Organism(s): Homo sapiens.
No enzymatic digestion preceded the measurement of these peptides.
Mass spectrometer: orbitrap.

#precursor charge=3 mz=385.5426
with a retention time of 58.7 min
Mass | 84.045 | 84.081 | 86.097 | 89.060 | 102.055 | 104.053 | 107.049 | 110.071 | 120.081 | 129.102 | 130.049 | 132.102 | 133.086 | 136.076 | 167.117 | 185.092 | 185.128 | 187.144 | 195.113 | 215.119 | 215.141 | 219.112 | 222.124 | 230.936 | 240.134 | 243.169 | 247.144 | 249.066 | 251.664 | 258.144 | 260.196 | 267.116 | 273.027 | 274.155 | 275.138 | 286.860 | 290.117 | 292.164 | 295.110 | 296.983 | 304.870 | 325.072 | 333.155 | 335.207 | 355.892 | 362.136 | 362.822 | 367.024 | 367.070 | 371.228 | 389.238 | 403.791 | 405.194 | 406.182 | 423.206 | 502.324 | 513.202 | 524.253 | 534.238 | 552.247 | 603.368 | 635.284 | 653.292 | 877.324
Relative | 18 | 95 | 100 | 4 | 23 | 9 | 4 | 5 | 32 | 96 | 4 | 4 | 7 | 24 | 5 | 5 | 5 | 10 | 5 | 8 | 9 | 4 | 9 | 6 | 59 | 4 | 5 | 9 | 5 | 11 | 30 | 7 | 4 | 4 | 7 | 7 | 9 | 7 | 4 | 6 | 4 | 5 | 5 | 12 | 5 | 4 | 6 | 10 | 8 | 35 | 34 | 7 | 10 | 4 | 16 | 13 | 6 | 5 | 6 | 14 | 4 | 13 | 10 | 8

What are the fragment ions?
y1+ = 132.102; y2+ = 260.196; y3+ = 389.238; y4+ = 502.324; y4++ = 251.664; y5+ = 603.368; b2+ = 292.164; b3+ = 423.206; b4+ = 552.247; b5+ = 653.292; y2-NH3+ = 243.169; y3-H2O+ = 371.228; b2-H2O+ = 274.155; b2-NH3+ = 275.138; b3-H2O+ = 405.194; b3-NH3+ = 406.182; b4-H2O+ = 534.238; b5-H2O+ = 635.284; a4+ = 524.253; internal-MET = 362.136; E-H2O immonium = 84.045; K-NH3 immonium = 84.081; L/I immonium = 86.097; E immonium = 102.055; M immonium = 104.053; Y immonium = 136.076

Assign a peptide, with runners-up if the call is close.
KYMETIEKL (prob. 0.99)

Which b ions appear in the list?
b2, b3, b4 and b5.

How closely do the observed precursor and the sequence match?
Theory gives m/z 385.5424; the error is then +0.6 ppm.